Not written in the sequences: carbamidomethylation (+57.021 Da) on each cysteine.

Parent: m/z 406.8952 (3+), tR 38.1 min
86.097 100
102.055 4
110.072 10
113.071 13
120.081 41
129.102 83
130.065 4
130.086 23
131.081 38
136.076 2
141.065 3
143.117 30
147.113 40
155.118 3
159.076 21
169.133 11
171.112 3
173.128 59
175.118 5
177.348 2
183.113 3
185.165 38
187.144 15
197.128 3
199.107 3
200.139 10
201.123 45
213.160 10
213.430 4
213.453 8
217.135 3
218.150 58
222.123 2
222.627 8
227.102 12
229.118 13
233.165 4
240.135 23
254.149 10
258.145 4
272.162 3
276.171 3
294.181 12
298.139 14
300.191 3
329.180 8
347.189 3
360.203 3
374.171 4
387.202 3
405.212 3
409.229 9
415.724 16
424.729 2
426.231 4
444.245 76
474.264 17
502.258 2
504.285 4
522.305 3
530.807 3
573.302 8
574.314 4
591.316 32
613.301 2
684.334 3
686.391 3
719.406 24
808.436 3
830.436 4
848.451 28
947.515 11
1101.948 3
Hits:
- ASLVEKFPEAK (high)
Modified residues: none | Calculated mass: 1217.6656 Da | Intensity explained: 79% | From protein: Uncharacterized protein (DPMN_034226, A0A9D4M8K8) | Position in protein: 137-147 | Order not fixed by the main ion series: none
Ions assigned:
immonium L/I	86.097
immonium E	102.055
immonium F	120.081
y1-18	129.102
y1-17	130.086
a2	131.081
b2-18	141.065
y1	147.113
b2	159.076
internal LV-28	185.165
internal PE-28	199.107
y2-18	200.139
y2-17	201.123
internal LV	213.160
y2	218.150
y4^2+	222.627
internal PE	227.102
internal VE	229.118
internal EK-18	240.135
b3-18	254.149
internal EK	258.145
b3	272.162
internal KF	276.171
internal PEA	298.139
internal SLV	300.191
y3-18	329.180
y3	347.189
y6^2+	360.203
internal FPE	374.171
internal EKF-18	387.202
internal EKF	405.212
y7-18^2+	415.724
y7^2+	424.729
y4-18	426.231
y4	444.245
y8^2+	474.264
y9^2+	530.807
y5-18	573.302
y10^2+	574.314
y5	591.316
y6	719.406
y7-18	830.436
y7	848.451
y8	947.515

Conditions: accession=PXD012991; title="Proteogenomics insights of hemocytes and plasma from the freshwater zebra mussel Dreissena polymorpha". The biological material was derived from Dreissena polymorpha. Proteolysis was carried out with trypsin. MS/MS acquired on Q Exactive.